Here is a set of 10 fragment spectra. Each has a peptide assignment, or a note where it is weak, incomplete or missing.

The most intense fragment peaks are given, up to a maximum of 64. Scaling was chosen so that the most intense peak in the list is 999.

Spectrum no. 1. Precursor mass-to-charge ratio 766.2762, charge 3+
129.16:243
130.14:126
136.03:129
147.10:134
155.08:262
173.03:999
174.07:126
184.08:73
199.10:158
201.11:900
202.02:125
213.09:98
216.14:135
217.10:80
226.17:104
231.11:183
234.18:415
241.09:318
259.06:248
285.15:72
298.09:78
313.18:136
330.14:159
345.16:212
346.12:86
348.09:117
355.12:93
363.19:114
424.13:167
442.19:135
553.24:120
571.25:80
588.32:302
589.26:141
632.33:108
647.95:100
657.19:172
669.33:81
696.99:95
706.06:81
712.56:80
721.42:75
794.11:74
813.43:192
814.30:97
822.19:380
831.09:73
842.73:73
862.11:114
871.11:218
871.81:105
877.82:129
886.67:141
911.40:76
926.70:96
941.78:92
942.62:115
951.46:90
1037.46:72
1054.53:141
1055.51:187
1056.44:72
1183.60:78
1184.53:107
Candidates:
1. AEEEGGSEEEGS(ph)DRS(ph)PQESK, probability 70%
2. AEEEGGS(ph)EEEGSDRS(ph)PQESK, probability 30%
Positional isomers that this scan does not fully resolve.
Peaks accounted for (top candidate): 147.10 is y1, 234.18 is y2, 363.19 is y3, 588.32 is y5, 911.40 is y7, 201.11 is b2, 330.14 is b3, 129.16 is y1-H2O, 216.14 is y2-H2O, 345.16 is y3-H2O, 571.25 is y5-NH3, 813.43 is y7-H3PO4, 842.73 is y15-H3PO4++, 184.08 is b2-NH3, 173.03 is a2, 589.26 is y5 isotope, 814.30 is y7-H3PO4 isotope

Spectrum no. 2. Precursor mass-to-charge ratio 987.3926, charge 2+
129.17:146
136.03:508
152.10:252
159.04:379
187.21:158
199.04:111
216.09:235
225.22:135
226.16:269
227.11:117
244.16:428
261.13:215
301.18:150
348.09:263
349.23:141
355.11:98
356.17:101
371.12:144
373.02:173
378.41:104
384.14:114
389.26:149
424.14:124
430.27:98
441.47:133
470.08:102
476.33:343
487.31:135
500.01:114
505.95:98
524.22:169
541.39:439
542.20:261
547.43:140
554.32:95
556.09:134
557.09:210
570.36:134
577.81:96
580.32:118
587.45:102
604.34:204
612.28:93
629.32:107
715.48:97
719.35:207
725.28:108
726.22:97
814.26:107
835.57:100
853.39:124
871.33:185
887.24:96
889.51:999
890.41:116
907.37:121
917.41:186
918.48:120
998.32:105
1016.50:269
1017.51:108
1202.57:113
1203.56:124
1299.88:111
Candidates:
1. SVNEENGEVS(ph)EDQSQNK isolated at M+1, probability 95%
Modifications: phosphorylation on S10
Calculated monoisotopic mass: 1971.7695 Da
Residues whose order the peaks leave open: S1-V2, E5-E11, N16-K17
Peaks accounted for: 261.13 is y2, 389.26 is y3, 476.33 is y4, 604.34 is y5, 719.35 is y6, 187.21 is b2, 301.18 is b3, 430.27 is b4, 129.17 is y1-H2O, 244.16 is y2-NH3, 917.41 is y8-H3PO4, 1016.50 is y9-H3PO4, 1202.57 is y11-H3PO4, 541.39 is b5-H2O, 159.04 is a2, 918.48 is y8-H3PO4 isotope, 1017.51 is y9-H3PO4 isotope

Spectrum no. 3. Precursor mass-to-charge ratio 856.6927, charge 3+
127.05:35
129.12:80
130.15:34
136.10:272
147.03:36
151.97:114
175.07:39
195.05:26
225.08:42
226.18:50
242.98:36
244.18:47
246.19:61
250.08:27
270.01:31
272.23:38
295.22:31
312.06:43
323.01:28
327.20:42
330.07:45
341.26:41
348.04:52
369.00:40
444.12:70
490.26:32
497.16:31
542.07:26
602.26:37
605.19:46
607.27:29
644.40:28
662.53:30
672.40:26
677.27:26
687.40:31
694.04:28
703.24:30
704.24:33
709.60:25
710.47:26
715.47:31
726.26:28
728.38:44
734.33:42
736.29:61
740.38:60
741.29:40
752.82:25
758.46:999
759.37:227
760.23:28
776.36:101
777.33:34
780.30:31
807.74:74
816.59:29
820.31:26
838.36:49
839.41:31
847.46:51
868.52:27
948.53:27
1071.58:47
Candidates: no reliable match

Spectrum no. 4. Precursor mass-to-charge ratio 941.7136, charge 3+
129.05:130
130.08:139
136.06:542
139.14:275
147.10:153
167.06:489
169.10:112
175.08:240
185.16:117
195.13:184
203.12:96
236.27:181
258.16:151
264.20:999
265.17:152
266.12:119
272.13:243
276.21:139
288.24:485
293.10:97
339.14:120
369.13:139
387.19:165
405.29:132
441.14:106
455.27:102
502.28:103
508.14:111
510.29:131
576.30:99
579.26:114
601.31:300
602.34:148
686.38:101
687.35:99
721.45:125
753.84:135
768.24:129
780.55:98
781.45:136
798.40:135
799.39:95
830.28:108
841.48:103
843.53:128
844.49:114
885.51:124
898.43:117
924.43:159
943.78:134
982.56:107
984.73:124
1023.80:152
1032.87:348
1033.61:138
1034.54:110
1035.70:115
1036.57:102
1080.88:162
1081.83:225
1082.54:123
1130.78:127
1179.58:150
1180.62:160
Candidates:
1. MAS(ph)PPPSGPPS(ph)AAHTPFHQS(ph)PVEEK, probability 40%
2. MAS(ph)PPPSGPPSAAHT(ph)PFHQS(ph)PVEEK, probability 30%
3. MAS(ph)PPPS(ph)GPPSAAHTPFHQS(ph)PVEEK, probability 25%
Positional isomers that this scan does not fully resolve.
Peaks accounted for (top candidate): 147.10 is y1, 276.21 is y2, 405.29 is y3, 601.31 is y5, 768.24 is y6, 1180.62 is y9, 1130.78 is y20++, 203.12 is b2, 129.05 is y1-H2O, 258.16 is y2-H2O, 387.19 is y3-H2O, 798.40 is y7-H3PO4, 1032.87 is y19-H3PO4++, 272.13 is b3-H3PO4, 369.13 is b4-H3PO4, 175.08 is a2, 185.16 is b2-H2O or b4-H3PO4++, 780.55 is y14-H3PO4++ or y21-H2O+++, 1081.83 is y19++ or y20-H3PO4++, 602.34 is y5 isotope

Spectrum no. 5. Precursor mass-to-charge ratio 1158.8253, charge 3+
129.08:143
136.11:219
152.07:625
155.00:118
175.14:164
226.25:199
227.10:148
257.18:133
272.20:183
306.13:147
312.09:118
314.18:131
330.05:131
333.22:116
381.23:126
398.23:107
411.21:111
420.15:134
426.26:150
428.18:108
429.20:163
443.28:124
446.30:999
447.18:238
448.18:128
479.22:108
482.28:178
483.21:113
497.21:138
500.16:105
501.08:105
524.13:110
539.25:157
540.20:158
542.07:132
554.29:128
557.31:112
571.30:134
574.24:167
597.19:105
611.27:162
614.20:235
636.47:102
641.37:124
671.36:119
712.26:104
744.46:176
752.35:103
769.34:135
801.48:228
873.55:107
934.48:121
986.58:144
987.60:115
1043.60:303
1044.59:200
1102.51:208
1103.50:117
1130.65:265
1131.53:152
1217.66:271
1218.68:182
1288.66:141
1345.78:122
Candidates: unassigned

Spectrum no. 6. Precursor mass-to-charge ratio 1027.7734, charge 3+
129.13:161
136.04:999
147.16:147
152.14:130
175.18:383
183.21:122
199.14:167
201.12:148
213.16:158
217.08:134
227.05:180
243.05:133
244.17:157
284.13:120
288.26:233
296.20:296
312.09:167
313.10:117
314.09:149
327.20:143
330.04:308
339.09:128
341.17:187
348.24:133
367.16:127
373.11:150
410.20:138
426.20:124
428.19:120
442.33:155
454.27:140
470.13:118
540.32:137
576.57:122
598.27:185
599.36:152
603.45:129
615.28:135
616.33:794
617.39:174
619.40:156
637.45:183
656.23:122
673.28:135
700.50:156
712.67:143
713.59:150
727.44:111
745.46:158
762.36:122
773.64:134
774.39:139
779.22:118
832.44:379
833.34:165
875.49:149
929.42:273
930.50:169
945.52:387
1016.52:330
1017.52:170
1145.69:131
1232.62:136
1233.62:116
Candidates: not identified

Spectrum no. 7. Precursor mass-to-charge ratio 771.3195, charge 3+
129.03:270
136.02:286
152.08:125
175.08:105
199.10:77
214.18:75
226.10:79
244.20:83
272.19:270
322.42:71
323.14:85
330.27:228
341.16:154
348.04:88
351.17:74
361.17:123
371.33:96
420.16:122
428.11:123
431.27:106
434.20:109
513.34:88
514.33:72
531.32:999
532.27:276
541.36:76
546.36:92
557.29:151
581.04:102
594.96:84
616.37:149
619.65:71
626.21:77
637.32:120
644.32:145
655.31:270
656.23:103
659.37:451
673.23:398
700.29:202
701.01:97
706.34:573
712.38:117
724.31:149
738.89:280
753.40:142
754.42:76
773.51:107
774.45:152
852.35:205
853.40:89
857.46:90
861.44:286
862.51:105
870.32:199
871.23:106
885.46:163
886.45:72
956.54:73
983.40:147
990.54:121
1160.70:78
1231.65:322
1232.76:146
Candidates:
1. RDS(ph)SESQLAS(ph)TESDKPTTGR, probability 65%
2. RDSS(ph)ESQLAS(ph)TESDKPTTGR, probability 20%
3. RDS(ph)SESQLAST(ph)ESDKPTTGR, probability 10%
Positional isomers that this scan does not fully resolve.
Peaks accounted for (top candidate): 175.08 is y1, 434.20 is y4, 531.32 is y5, 659.37 is y6, 330.27 is y6++, 774.45 is y7, 861.44 is y8, 431.27 is y8++, 990.54 is y9, 546.36 is y10++, 272.19 is b2, 655.31 is b5, 870.32 is b7, 983.40 is b8, 214.18 is y2-H2O, 513.34 is y5-H2O, 1160.70 is y11-H3PO4, 581.04 is y11-H3PO4++, 1231.65 is y12-H3PO4, 616.37 is y12-H3PO4++, 673.23 is y13-H3PO4++, 341.16 is b3-H3PO4, 557.29 is b5-H3PO4, 637.32 is b5-H2O, 644.32 is b6-H3PO4, 724.31 is b6-H2O, 852.35 is b7-H2O, 885.46 is b8-H3PO4, 956.54 is b9-H3PO4, 244.20 is a2, 738.89 is precursor-H3PO4+++, 532.27 is y5 isotope, 656.23 is b5 isotope, 853.40 is b7-H2O isotope, 862.51 is y8 isotope, 871.23 is b7 isotope, 886.45 is b8-H3PO4 isotope, 1232.76 is y12-H3PO4 isotope

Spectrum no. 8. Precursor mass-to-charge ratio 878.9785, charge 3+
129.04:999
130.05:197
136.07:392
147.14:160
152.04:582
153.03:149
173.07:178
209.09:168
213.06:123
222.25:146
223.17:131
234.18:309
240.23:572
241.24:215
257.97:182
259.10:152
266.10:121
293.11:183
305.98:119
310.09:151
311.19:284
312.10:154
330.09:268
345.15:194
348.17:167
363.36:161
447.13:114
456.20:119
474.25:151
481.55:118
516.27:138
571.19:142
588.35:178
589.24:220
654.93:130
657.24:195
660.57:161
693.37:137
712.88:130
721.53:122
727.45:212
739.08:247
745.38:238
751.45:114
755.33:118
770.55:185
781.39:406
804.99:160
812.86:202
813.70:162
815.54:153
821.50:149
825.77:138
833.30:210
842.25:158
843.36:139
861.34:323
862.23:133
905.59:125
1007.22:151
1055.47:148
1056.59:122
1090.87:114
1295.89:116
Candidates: no reliable match

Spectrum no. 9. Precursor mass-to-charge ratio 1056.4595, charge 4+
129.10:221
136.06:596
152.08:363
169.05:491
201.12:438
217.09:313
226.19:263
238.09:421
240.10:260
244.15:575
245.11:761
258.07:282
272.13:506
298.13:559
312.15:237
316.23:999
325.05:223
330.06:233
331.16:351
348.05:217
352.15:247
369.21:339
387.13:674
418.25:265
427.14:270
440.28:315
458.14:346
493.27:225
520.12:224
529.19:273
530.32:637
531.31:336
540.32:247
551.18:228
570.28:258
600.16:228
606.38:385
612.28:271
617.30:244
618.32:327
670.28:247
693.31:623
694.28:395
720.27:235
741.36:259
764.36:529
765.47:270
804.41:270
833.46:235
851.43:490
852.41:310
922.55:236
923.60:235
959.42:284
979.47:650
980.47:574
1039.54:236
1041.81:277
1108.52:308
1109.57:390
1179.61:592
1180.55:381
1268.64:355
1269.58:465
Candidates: no reliable match

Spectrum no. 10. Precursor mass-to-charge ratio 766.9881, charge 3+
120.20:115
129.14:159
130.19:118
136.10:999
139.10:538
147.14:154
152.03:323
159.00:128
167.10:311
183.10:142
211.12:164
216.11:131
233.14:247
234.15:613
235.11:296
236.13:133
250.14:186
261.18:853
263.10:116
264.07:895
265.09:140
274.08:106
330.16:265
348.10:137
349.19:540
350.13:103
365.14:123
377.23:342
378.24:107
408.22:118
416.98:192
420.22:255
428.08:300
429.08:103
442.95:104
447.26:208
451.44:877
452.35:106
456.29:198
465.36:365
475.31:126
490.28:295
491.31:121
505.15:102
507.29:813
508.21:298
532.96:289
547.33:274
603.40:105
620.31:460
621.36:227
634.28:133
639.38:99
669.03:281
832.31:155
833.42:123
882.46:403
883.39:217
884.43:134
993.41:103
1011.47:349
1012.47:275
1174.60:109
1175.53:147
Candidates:
1. S(ph)PPLLGSES(ph)PYEDFLSADSK, probability 90%
2. SPPLLGS(ph)ES(ph)PYEDFLSADSK, probability 5%
Positional isomers that this scan does not fully resolve.
Modifications: phosphorylation on S1 and phosphorylation on S9
Calculated monoisotopic mass: 2297.9382 Da
Residues whose order the peaks leave open: S1-L4, L5-P10, D13-F14
Peaks accounted for (top candidate): 147.14 is y1, 234.15 is y2, 349.19 is y3, 420.22 is y4, 507.29 is y5, 620.31 is y6, 882.46 is y8, 1011.47 is y9, 1174.60 is y10, 475.31 is b4, 129.14 is y1-H2O, 216.11 is y2-H2O, 167.10 is b2-H3PO4, 264.07 is b3-H3PO4, 377.23 is b4-H3PO4, 490.28 is b5-H3PO4, 547.33 is b6-H3PO4, 634.28 is b7-H3PO4, 447.26 is a4, 120.20 is F immonium, 136.10 is Y immonium, 350.13 is y3 isotope, 378.24 is b4-H3PO4 isotope, 491.31 is b5-H3PO4 isotope, 508.21 is y5 isotope, 621.36 is y6 isotope, 883.39 is y8 isotope, 1012.47 is y9 isotope

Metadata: The sample is from Mus musculus. Measurements were performed with Orbitrap Fusion Lumos as the instrument. Low-resolution MS/MS; allow 0.5 m/z on fragment masses.